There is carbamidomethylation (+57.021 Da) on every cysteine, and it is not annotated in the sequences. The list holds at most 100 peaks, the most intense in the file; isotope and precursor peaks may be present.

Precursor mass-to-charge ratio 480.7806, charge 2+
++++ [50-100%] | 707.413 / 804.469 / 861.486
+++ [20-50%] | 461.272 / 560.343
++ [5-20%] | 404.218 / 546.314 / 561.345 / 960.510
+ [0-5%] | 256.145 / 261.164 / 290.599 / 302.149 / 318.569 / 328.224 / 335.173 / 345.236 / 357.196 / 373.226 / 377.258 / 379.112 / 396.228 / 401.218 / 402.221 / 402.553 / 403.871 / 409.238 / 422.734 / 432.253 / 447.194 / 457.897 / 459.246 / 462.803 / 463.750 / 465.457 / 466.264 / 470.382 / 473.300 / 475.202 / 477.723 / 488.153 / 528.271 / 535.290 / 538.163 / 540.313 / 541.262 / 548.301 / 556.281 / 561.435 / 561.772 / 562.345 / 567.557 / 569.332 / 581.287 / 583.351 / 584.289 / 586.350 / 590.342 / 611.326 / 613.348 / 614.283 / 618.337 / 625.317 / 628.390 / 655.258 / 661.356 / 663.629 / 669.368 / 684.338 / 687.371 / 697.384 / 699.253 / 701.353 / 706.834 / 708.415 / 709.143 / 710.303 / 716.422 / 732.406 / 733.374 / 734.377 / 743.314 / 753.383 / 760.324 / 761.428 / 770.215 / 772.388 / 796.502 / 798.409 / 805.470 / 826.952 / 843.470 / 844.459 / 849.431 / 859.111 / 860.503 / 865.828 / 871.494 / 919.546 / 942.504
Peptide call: VGPFVGGSLK - very strong, 99%
Mods: none
Formula: C45H73N11O12
Precursor error: +2.7 ppm
Matched intensity: 70%
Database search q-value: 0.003
Cleavage: one end was not made by the enzyme
Stretches of unproven order: G6-S8, L9-K10
Interpreted peaks: int. GPF = 302.15, a4 = 373.23, b4 = 401.22, y9-NH3++ = 422.73, y5 = 461.27, y6 = 560.34, y6 13C = 561.35, y6 13C2 = 562.35, b8 = 701.35, y7 = 707.41, y7 13C = 708.42, y8 = 804.47, y8 13C = 805.47, y9-H2O = 843.47, y9-NH3 = 844.46, y9 = 861.49

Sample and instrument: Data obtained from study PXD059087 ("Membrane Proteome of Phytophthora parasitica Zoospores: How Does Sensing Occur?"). Source species: Phytophthora nicotianae. Sample conditions: material: zoospore flagella membrane fraction; time: zoospore stage; medium: V8 liquid medium, then 2% water agar for 7 days, zoospores released in water; extract: membrane-enriched (Mem-PER), SDS-PAGE gel band in-gel tryptic digest. The proteins were cleaved with trypsin. MS/MS acquired on timsTOF Pro.